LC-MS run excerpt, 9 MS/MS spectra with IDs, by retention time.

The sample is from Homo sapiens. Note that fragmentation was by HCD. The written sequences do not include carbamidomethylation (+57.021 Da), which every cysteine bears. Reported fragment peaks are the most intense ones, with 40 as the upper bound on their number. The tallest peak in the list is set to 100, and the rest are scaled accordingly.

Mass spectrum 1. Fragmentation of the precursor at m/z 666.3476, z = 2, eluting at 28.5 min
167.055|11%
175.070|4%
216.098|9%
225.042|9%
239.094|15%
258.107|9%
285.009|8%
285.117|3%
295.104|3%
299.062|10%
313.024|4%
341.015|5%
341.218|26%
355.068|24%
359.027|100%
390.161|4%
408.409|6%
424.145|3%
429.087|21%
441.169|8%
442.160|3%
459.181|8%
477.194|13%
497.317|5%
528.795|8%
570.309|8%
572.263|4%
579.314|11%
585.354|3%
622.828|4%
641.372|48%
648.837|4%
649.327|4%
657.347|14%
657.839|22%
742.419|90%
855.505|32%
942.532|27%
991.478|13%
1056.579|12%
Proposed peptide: SSTNSLTGSRPPK
Reliability: 0.99
Other contenders: -
Intensity explained: 60%
Protein's organism: Homo sapiens
Measured neutral mass: 1330.681 Da
Explained peaks: 742.419 y7+; 641.372 y6+; 855.505 y8+; 942.532 y9+; 341.218 y3+; 657.839 precursor-NH3++; 657.347 precursor-H2O++; 991.478 b10+; 477.194 b5+; 1056.579 y10+; 579.314 y11++; 258.107 b3-H2O+; 216.098 internal-TN; 528.795 y10++; 459.181 b5-H2O+; 570.309 y11-H2O++; 497.317 y4+; 175.070 b2+; 622.828 y12++; 390.161 b4+; 572.263 b6-H2O+

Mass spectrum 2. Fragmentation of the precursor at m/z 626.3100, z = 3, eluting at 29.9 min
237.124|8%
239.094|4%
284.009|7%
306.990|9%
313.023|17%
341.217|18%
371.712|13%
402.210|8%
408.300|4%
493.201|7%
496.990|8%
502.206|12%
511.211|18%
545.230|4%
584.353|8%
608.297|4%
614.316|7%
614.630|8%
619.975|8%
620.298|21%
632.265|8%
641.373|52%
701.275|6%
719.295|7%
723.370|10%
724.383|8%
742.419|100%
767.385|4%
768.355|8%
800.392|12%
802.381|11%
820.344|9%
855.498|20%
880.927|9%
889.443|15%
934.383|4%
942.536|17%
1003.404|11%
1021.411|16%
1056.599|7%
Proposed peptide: (ac)-GGTSSGGSSTNSLTGSRPPK
Reliability: 0.90
Other contenders: -
Intensity explained: 57%
Protein's organism: Homo sapiens
Measured neutral mass: 1875.908 Da
Explained peaks: 742.419 y7+; 641.373 y6+; 620.298 precursor-H2O+++; 855.498 y8+; 341.217 y3+; 942.536 y9+; 889.443 y19++; 371.712 y7++; 723.370 y15++; 880.927 y19-NH3++; 584.353 y5+; 402.210 internal-TGSR; 614.316 y12-NH3++

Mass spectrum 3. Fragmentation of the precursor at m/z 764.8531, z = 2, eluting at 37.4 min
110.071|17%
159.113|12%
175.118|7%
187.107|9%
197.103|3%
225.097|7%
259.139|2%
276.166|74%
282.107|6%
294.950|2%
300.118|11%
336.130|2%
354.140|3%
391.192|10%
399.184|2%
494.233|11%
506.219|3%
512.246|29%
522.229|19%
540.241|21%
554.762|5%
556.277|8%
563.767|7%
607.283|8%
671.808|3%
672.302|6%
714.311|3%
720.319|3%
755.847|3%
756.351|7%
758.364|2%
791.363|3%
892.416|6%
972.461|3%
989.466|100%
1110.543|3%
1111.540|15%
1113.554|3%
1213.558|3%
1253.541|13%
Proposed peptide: SVESHPTWVDDTR
Reliability: 0.99
Other contenders: -
Intensity explained: 82%
Protein's organism: Homo sapiens
Measured neutral mass: 1527.692 Da
Explained peaks: 989.466 y8+; 276.166 y2+; 512.246 b9++; 540.241 b5+; 522.229 b5-H2O+; 110.071 H immonium; 1253.541 b11+; 159.113 a2+; 391.192 y3+; 187.107 b2+; 607.283 y10++; 563.767 y9++; 225.097 internal-SH; 175.118 y1+; 892.416 y7+; 554.762 y9-H2O++; 791.363 y6+; 755.847 precursor-H2O++; 1213.558 y10+; 197.103 internal-SH-CO; 671.808 y11++; 506.219 y4+; 714.311 internal-PTWVDD; 354.140 internal-ESH; 259.139 y2-NH3+; 336.130 internal-ESH-H2O

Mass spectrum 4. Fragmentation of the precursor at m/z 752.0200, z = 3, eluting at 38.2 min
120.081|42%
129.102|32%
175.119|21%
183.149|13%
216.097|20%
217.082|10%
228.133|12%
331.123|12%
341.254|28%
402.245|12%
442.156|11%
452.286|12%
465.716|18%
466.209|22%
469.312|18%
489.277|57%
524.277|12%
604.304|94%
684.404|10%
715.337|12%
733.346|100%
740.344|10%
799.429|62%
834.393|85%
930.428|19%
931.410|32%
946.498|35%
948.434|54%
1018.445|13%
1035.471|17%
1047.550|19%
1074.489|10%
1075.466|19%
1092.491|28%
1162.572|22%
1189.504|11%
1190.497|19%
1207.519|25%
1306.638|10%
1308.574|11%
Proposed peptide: KIVQSQDFTDGSNTEDSNLR
Reliability: 0.99
Other contenders: -
Intensity explained: 93%
Protein's organism: Homo sapiens
Measured neutral mass: 2253.038 Da
Explained peaks: 733.346 y6+; 604.304 y5+; 834.393 y7+; 799.429 b7+; 489.277 y4+; 948.434 y8+; 120.081 F immonium; 946.498 b8+; 931.410 y8-NH3+; 341.254 b3+; 1092.491 y10+; 1207.519 y11+; 466.209 y8-NH3++; 1162.572 b10+; 175.119 y1+; 216.097 internal-QS; 1190.497 y11-NH3+; 1075.466 y10-NH3+; 930.428 y8-H2O+; 1047.550 b9+; 465.716 y8-H2O++; 469.312 b4+; 1035.471 y9+; 1018.445 y9-NH3+; 331.123 internal-SQD; 402.245 y3+; 452.286 b4-NH3+; 715.337 y6-H2O+; 228.133 internal-VQ; 524.277 b9++; 1308.574 y12+; 1189.504 y11-H2O+; 217.082 internal-TD; 684.404 b6+; 1074.489 y10-H2O+

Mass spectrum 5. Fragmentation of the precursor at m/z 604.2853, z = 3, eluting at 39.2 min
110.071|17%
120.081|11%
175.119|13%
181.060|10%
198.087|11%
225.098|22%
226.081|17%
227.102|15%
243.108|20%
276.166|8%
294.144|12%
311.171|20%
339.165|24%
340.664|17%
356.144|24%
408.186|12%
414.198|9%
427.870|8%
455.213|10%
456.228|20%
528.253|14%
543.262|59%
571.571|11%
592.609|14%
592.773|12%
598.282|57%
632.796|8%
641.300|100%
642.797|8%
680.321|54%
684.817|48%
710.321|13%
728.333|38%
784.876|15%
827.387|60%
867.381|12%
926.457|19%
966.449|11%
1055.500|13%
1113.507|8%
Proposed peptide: QNLSSPEEVFHSGHSR
Reliability: 0.99
Other contenders: -
Intensity explained: 84%
Protein's organism: Homo sapiens
Measured neutral mass: 1809.834 Da
Explained peaks: 641.300 y11++; 827.387 y7+; 543.262 y5+; 598.282 precursor-H2O+++; 680.321 y6+; 684.817 y12++; 728.333 y13++; 356.144 internal-PEE; 339.165 b3-NH3+; 225.098 b2-H2O+; 243.108 b2+; 456.228 y4+; 926.457 y8+; 110.071 H immonium; 226.081 b2-NH3+; 340.664 y6++; 227.102 internal-PE; 784.876 y14++; 528.253 y9++; 175.119 y1+; 1055.500 y9+; 867.381 b8-H2O+; 592.773 y10++; 120.081 F immonium; 966.449 b9-H2O+; 455.213 internal-PEEV; 414.198 y7++

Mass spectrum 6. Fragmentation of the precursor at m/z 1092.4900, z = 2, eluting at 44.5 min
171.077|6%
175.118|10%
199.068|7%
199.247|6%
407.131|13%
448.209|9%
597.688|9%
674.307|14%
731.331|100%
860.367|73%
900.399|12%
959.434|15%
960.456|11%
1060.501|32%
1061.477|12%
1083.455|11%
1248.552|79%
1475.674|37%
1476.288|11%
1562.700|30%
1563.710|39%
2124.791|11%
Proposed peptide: TSTSSSASGGLGMTVEGPEGSER
Reliability: 0.90
Other contenders: -
Intensity explained: 81%
Protein's organism: Homo sapiens
Measured neutral mass: 2182.965 Da
Explained peaks: 731.331 y7+; 1248.552 y12+; 860.367 y8+; 1563.710 y16+ 13C; 1475.674 y15+; 1060.501 y10+; 1562.700 y16+; 959.434 y9+; 674.307 y6+; 175.118 y1+; 448.209 y4+; 171.077 b2-H2O+

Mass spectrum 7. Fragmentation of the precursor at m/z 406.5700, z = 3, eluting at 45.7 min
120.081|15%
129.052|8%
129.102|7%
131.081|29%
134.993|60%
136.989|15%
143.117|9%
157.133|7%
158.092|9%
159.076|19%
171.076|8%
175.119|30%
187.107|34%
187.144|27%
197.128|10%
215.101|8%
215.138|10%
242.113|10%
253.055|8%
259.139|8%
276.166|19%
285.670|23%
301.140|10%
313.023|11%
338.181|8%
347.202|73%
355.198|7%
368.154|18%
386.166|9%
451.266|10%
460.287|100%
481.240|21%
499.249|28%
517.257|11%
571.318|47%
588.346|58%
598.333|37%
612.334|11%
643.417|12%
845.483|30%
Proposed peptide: SATLSGIQLATR
Reliability: 0.90
Other contenders: -
Intensity explained: 64%
Protein's organism: Homo sapiens
Measured neutral mass: 1216.688 Da
Explained peaks: 460.287 y4+; 347.202 y3+; 588.346 y5+; 571.318 y5-NH3+; 845.483 y8+; 175.119 y1+; 131.081 a2+; 499.249 b6-H2O+; 187.144 internal-TL-CO; 285.670 y5-H2O++; 159.076 b2+; 276.166 y2+; 612.334 b7-H2O+; 517.257 b6+; 215.138 internal-TL; 197.128 internal-TL-H2O; 242.113 b3-H2O+; 158.092 y1-NH3+; 259.139 y2-NH3+; 355.198 b4-H2O+

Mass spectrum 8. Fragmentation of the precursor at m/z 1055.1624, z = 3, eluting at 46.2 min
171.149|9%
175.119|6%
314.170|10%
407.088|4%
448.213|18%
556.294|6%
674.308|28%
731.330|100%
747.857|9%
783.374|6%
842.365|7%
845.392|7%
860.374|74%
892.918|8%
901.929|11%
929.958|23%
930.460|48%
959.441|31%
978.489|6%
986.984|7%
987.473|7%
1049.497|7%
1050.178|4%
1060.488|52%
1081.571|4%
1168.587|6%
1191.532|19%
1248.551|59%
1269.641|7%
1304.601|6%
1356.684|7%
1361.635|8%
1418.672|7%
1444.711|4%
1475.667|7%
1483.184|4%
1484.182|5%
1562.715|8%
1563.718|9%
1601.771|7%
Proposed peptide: SDLTHRRNTSTSSSASGGLGMTVEGPEGSER
Reliability: 0.99
Other contenders: -
Intensity explained: 76%
Protein's organism: Homo sapiens
Measured neutral mass: 3162.465 Da
Explained peaks: 731.330 y7+; 860.374 y8+; 1248.551 y12+; 1060.488 y10+; 959.441 y9+; 674.308 y6+; 1191.532 y11+; 448.213 y4+; 901.929 b18++; 1563.718 y16+ 13C; 892.918 b18-H2O++; 1361.635 y13+; 1562.715 y16+; 1269.641 b11+; 1475.667 y15+; 1049.497 precursor-NH3+++; 986.984 b20++; 842.365 y8-H2O+; 1418.672 y14+; 1601.771 b15+; 1356.684 b12+; 175.119 y1+; 1168.587 b10+; 1081.571 b9+

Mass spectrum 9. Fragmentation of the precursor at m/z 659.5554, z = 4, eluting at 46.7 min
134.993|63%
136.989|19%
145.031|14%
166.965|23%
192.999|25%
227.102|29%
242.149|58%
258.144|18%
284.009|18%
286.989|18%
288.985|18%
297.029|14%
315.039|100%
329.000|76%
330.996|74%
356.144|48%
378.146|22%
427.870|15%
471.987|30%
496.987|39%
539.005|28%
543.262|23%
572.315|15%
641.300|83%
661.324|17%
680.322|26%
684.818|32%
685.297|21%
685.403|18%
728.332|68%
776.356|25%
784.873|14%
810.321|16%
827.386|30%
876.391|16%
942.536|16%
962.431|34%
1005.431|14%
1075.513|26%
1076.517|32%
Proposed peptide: SGLPEEPDQNLSSPEEVFHSGHSR
Reliability: 0.90
Other contenders: -
Intensity explained: 30%
Protein's organism: Homo sapiens
Measured neutral mass: 2634.192 Da
Explained peaks: 641.300 y11++; 728.332 y13++; 356.144 internal-PEE; 684.818 y12++; 827.386 y7+; 680.322 y6+; 776.356 y14-NH3++; 543.262 y5+; 258.144 b3+; 427.870 y11+++; 784.873 y14++